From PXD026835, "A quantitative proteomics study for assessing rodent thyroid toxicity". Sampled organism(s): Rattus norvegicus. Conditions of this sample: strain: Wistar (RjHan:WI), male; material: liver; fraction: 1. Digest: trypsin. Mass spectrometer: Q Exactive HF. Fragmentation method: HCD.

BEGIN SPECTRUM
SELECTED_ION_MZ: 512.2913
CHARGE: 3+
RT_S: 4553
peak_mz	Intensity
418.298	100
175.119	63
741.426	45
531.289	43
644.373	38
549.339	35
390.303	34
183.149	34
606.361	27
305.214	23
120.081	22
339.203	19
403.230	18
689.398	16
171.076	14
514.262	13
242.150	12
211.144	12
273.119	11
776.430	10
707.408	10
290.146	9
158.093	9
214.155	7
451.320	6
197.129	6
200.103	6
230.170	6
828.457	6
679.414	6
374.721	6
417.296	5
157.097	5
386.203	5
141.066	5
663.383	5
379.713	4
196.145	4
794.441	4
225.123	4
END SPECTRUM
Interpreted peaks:
175.119  y1 +R
290.146  y2 +D
403.230  y3 +I
531.289  y4 +Q
644.373  y5 +L
741.426  y6 +P
828.457  y7 +S
418.298  b1 +(tmtpro)-I
549.339  b2 +M
606.361  b3 +G
707.408  b4 +T
794.441  b5 +S
158.093  y1-NH3
273.119  y2-NH3
386.203  y3-NH3
514.262  y4-NH3
689.398  b4-H2O
776.430  b5-H2O
390.303  a1
679.414  a4
183.149  internal PL-CO
211.144  internal PL
214.155  internal LQ-CO
242.150  internal LQ
339.203  internal PLQ
305.214  tag ion
Ranking:
  (tmtpro)-IMGTSPLQIDR, 99%
PTMs: a TMTpro tag on the N-terminus
Chemical formula: C60[13C]7H116N16[15N]2O20S
Precursor error: +0.7 ppm
Explained intensity: 86%
Bond coverage: 10 of 10
Source protein: Carbamoyl-phosphate synthase [ammonia], mitochondrial (Cps1, P07756)
Location: 1075-1085
Residues the ladder does not order: none